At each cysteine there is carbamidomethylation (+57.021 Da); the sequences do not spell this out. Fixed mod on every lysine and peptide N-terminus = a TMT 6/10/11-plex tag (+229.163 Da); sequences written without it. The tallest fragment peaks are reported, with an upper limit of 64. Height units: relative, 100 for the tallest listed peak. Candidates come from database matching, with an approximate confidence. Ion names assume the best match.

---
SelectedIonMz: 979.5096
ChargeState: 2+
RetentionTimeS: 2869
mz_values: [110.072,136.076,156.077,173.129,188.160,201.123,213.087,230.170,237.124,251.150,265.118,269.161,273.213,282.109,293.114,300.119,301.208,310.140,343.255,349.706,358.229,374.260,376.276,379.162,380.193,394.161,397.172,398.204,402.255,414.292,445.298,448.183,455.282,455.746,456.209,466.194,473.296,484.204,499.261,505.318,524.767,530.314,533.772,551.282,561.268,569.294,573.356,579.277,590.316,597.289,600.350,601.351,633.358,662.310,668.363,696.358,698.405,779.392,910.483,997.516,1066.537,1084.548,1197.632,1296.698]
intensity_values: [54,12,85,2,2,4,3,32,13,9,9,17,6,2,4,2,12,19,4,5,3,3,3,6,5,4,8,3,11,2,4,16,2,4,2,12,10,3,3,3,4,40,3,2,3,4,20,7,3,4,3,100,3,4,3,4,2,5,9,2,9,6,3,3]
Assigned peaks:
- 156.077: y1
- 269.161: y2
- 398.204: y3
- 561.268: y4
- 662.310: y5
- 524.767: y9(2+)
- 301.208: b1
- 402.255: b2
- 473.296: b3
- 530.314: b4
- 601.351: b5
- 698.405: b6
- 910.483: b8
- 997.516: b9
- 1084.548: b10
- 1197.632: b11
- 1296.698: b12
- 251.150: y2-H2O
- 380.193: y3-H2O
- 455.282: b3-H2O
- 1066.537: b10-H2O
- 273.213: a1
- 374.260: a2
- 445.298: a3
- 573.356: a5
- 173.129: internal-SL-CO
- 201.123: internal-SL
- 213.087: internal-PD
- 237.124: internal-TY-CO
- 265.118: internal-TY
- 282.109: internal-PDS-H2O
- 293.114: internal-YE
- 300.119: internal-PDS
- 310.140: internal-PPD
- 394.161: internal-TYE
- 397.172: internal-PPDS
- 484.204: internal-PPDSS
- 597.289: internal-PPDSSL
- 110.072: immonium H
- 136.076: immonium Y
- 230.170: tag ion
Possible identities:
1. ATAGAPPDSSLVTYELH | 0.99
Calculated monoisotopic mass: 1956.9996 Da
Error: +2.6 ppm
Cleavages seen: 15 of 16
Source protein: Dynactin subunit 2 (Dctn2, Q99KJ8)
Location: 195-211
Taxon: Mus musculus
Cleavage: one end was not made by the enzyme
Stretches of unproven order: P7-D8

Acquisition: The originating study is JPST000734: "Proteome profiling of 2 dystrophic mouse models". The sample was taken from Mus musculus. The sample: strain: C57BL/6 background; material: tibialis anterior muscle; health: mixed: healthy and Duchenne muscular dystrophy models; multiplexed genotypes: wild type, mdx, mdx52 (3 mice each); fraction: IEF fraction 28. The sample was digested using trypsin. Acquisition: HCD on Q Exactive.